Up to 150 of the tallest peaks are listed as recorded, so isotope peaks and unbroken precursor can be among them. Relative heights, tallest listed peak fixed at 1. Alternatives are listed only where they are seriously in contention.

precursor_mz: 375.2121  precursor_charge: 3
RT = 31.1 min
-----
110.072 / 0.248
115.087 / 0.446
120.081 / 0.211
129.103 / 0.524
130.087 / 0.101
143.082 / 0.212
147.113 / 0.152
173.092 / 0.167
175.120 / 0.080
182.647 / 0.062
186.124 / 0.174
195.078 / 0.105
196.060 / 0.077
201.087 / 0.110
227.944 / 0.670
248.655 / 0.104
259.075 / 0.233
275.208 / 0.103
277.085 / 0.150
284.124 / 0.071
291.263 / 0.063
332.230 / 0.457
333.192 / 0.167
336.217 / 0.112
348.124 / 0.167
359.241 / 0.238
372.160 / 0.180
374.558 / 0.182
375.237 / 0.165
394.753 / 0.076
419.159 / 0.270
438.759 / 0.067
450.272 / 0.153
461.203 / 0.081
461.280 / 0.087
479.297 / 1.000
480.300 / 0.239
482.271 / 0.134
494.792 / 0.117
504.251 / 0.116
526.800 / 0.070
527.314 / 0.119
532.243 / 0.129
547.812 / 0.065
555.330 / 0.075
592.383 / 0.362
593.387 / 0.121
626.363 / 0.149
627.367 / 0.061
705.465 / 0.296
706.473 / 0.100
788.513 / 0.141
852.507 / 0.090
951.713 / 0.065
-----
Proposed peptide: AAEM(ox)LIFGKK (prob. 95%)
Calculated mass: 1122.6107 Da; Error: +3.3 ppm; Cleavages seen: 9 of 9; Neutral mass: 1122.614 Da; Stretches of unproven order: none
Fragment matches: 115.087 is a2, 120.081 is F immonium, 129.103 is y1-H2O, 130.087 is y1-NH3, 143.082 is b2, 147.113 is y1, 173.092 is int AE-CO, 186.124 is int GK, 201.087 is int AE, 259.075 is int EM(ox)-H2O, 275.208 is y2, 277.085 is int EM(ox), 332.230 is y3, 333.192 is int FGK, 348.124 is int AEM(ox), 419.159 is b4, 479.297 is y4, 480.300 is y4 13C, 482.271 is y8-H2O++, 494.792 is y9-CH4SO++, 504.251 is a5, 526.800 is y9++, 532.243 is b5, 592.383 is y5, 593.387 is y5 13C, 705.465 is y6, 706.473 is y6 13C, 852.507 is y7

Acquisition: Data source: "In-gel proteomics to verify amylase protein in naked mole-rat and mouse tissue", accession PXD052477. Species in the dataset: Mus musculus and Heterocephalus glaber. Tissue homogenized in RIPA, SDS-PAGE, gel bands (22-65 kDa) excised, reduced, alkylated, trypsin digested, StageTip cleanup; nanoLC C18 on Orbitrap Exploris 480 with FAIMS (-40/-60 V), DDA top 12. Sample details: extract: in-gel tryptic digest. Proteolysis was carried out with trypsin. Instrument = Orbitrap Exploris 480; fragmentation = HCD.